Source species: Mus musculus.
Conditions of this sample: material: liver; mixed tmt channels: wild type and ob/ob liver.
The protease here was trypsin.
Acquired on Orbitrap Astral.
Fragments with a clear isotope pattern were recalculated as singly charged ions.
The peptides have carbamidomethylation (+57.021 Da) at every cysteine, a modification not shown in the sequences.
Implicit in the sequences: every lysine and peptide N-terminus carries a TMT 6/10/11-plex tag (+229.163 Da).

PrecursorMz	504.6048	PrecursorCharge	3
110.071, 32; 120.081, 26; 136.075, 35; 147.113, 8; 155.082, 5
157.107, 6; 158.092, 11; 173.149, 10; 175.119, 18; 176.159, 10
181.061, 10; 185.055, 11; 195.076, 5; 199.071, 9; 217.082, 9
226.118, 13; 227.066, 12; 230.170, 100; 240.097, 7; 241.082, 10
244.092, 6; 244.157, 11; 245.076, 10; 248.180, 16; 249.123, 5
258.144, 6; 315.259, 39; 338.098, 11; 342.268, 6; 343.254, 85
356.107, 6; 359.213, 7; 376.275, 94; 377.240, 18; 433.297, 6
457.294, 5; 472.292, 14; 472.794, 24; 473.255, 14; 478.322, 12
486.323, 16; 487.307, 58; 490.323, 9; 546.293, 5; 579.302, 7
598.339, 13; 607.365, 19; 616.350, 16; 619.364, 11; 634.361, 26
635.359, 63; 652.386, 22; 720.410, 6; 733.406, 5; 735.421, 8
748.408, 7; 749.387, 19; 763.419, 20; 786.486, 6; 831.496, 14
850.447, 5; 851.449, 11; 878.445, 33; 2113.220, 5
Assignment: IYEQDEEK - 95%
Modified residues: only the fixed ones; Molecular formula: C61[13C]8H108N12[15N]2O23; Calculated monoisotopic mass: 1510.7921 Da; Precursor mass error: +0.3 ppm; Bond coverage: 5 of 7; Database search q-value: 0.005; Protein: Glyoxalase domain-containing protein 4 (Glod4, Q9CPV4); Protein positions: 163-170; Organism: Mus musculus; Measured neutral mass: 1510.793 Da; Residues whose order the peaks leave open: Y2-E3
Marked peaks: cleaved tag 230.170 | y1 376.275 | b1 343.254 | b3 635.359 | y2-H2O 487.307 | a1 315.259 | immonium Y 136.075 | b5 878.445 | y3 634.361 | b4 763.419 | a3 607.365 | y4 749.387 | y3-H2O 616.350 | internal-DE-H2O 227.066 | a2 478.322 | y2-H2O++ 244.157 | internal-DE 245.076 | internal-DE-CO 217.082 | a4 735.421 | internal-QD 244.092 | a5 850.447